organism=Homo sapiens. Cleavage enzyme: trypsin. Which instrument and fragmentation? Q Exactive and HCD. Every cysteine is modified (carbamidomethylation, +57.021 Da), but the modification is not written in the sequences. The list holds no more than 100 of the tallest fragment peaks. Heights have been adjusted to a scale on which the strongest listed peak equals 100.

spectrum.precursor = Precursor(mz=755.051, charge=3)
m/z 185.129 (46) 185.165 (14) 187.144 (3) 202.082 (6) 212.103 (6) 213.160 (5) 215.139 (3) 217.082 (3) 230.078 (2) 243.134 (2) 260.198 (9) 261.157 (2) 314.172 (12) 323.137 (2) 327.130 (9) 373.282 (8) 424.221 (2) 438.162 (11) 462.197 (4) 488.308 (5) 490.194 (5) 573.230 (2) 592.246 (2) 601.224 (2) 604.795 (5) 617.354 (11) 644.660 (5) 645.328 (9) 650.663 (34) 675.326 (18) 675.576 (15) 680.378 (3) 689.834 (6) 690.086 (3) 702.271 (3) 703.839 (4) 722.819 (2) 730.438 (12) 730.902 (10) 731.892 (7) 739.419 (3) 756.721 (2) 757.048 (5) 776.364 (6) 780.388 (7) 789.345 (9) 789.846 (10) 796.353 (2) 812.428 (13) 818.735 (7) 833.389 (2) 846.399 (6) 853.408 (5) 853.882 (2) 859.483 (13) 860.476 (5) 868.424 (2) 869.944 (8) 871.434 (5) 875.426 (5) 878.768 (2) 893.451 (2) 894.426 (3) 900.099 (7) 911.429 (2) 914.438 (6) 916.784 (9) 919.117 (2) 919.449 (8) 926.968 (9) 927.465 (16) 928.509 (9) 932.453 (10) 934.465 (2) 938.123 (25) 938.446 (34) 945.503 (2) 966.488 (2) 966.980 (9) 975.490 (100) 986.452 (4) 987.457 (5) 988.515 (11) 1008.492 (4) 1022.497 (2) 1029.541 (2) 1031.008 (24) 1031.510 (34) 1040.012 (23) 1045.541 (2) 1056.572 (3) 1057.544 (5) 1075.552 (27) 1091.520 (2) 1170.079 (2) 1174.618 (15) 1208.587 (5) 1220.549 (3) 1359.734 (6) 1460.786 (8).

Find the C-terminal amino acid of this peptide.
Residue: lysine (K).

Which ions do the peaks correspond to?
- 185.129: b2
- 187.144: y3^2+
- 202.082: int(ND-28)
- 212.103: int(PN)
- 215.139: int(IE-28)
- 217.082: int(SE)
- 230.078: int(ND)
- 243.134: int(IE)
- 260.198: y2
- 314.172: b3
- 327.130: int(PND)
- 373.282: y3
- 488.308: y4
- 490.194: int(PNDY)
- 617.354: y5
- 650.663: y17^3+
- 680.378: y12^2+
- 730.438: y6
- 730.902: y13^2+
- 812.428: y14^2+
- 859.483: y7
- 869.944: y15^2+
- 926.968: y16^2+
- 927.465: y16^2+ 13C
- 966.488: y17-18^2+
- 966.980: y17-17^2+
- 975.490: y17^2+
- 988.515: y8
- 1031.008: y18-18^2+
- 1031.510: y18-17^2+
- 1040.012: y18^2+
- 1057.544: y9-18
- 1075.552: y9
- 1174.618: y10
- 1359.734: y12
- 1460.786: y13

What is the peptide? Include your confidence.
AIEPNDYTGKVSEEIEDIIK
P(correct): 99%
Alternative assignments: none